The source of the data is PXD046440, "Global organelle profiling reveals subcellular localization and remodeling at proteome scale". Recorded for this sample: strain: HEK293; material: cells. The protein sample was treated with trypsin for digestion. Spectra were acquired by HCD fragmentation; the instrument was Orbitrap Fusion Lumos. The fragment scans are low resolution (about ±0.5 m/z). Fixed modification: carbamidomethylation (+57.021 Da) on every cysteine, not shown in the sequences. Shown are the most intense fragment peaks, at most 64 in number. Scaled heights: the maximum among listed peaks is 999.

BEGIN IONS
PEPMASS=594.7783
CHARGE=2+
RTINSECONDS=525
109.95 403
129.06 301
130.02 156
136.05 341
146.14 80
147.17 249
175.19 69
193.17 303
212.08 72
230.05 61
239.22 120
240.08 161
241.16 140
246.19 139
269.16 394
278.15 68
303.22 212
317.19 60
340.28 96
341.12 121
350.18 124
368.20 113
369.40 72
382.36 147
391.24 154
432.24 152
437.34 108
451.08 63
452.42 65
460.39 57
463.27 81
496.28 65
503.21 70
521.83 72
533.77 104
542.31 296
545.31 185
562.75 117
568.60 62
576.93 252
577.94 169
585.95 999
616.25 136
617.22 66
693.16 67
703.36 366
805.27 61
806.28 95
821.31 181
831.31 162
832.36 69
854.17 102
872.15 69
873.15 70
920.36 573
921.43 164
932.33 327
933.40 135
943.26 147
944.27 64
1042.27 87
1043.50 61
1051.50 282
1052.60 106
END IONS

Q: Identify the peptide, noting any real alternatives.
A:
#1 HMVQDCTAVK [99%]

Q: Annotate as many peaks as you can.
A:
129.06 → y1-18
147.17 → y1
246.19 → y2
269.16 → b2
317.19 → y3
340.28 → a3
350.18 → b3-18
368.20 → b3
496.28 → b4
521.83 → b9^2
585.95 → p-18^2
693.16 → y6
821.31 → y7
854.17 → b7-18
872.15 → b7
920.36 → y8
921.43 → y8 iso1
943.26 → b8
944.27 → b8 iso1
1042.27 → b9
1051.50 → y9
1052.60 → y9 iso1

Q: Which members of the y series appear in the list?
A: y1, y2, y3, y6, y7, y8 and y9.

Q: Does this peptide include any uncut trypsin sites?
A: No.

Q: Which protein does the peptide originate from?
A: Serine-rich coiled-coil domain-containing protein 2 (CCSER2, Q9H7U1, Homo sapiens), residues 667 to 676.

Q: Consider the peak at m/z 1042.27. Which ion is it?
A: m/z 1042.27 is labelled b9, which refers to the first 9 residues (HMVQDCTAV), charge 1+.